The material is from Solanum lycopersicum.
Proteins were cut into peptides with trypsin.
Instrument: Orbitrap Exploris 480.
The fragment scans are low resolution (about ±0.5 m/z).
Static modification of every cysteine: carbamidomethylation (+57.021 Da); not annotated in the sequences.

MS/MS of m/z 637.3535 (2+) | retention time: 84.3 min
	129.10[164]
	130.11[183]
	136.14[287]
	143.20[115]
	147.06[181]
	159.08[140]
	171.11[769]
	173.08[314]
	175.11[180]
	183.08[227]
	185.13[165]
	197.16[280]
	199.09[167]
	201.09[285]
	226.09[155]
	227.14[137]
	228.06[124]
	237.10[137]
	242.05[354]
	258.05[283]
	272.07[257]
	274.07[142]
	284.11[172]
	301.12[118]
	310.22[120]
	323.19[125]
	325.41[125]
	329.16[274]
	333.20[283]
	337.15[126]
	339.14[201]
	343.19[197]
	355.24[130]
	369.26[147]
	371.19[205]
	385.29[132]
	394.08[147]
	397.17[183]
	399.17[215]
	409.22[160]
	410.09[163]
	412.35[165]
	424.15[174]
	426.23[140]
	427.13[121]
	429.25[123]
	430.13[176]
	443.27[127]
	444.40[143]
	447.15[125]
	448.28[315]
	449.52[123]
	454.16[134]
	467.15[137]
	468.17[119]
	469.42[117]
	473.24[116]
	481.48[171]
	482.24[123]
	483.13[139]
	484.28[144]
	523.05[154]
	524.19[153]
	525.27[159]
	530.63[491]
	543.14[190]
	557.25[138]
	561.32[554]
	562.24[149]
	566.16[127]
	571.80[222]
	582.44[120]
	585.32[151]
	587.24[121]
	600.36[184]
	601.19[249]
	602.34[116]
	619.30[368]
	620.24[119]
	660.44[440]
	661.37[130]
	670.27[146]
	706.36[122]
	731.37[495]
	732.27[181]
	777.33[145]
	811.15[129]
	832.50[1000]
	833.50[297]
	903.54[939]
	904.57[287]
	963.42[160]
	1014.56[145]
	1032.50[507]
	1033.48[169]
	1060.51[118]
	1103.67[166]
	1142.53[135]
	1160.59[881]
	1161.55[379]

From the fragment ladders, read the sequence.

The precursor appears at m/z 637.3535 with charge 2+; its neutral mass is 1272.692 Da.

The y ions, taken from the C-terminus, build up from water plus a proton (19.018):
y1 147.06: +128.04 = K/Q
y? 333.20: +186.14 = possibly W, or A + D, or E + G, or S + V (order not shown)
y? 448.28: +115.08 = D
y? 561.32: +113.04 = L/I
y? 660.44: +99.12 = V
y? 731.37: +70.93 = A
y? 832.50: +101.13 = T
y? 903.54: +71.04 = A
y? 1032.50: +128.96 = E
y? 1103.67: +71.17 = A
y? 1160.59: +56.92 = G
From the last y ion up to MH+: 113.11 = L/I

Beginning at a proton (1.007), read the b ions from the N-terminus:
b2 171.11: +170.10 = possibly A + V, or G + L/I (order not shown)
b3 242.05: +70.94 = A
b4 371.19: +129.14 = E

Together the steps give LGAEATAVLD(186.14 Da)(K/Q), with each open stretch written as its mass. Leu and Ile weigh the same, so both are written L.

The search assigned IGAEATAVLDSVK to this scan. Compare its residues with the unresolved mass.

186.14 = SV (calculated 186.100)
Whole peptide: calculated 1272.693 Da, measured 1272.692.

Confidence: 99%
Assigned peaks: 129.10: y1-18 | 130.11: y1-17 | 143.20: a2 | 147.06: y1 | 171.11: b2 | 242.05: b3 | 333.20: y3 | 343.19: a4 | 371.19: b4 | 424.15: b5-18 | 448.28: y4 | 525.27: b6-18 | 561.32: y5 | 562.24: y5 M+1 | 660.44: y6 | 661.37: y6 M+1 | 731.37: y7 | 732.27: y7 M+1 | 832.50: y8 | 833.50: y8 M+1 | 903.54: y9 | 904.57: y9 M+1 | 1014.56: y10-18 | 1032.50: y10 | 1033.48: y10 M+1 | 1103.67: y11 | 1160.59: y12 | 1161.55: y12 M+1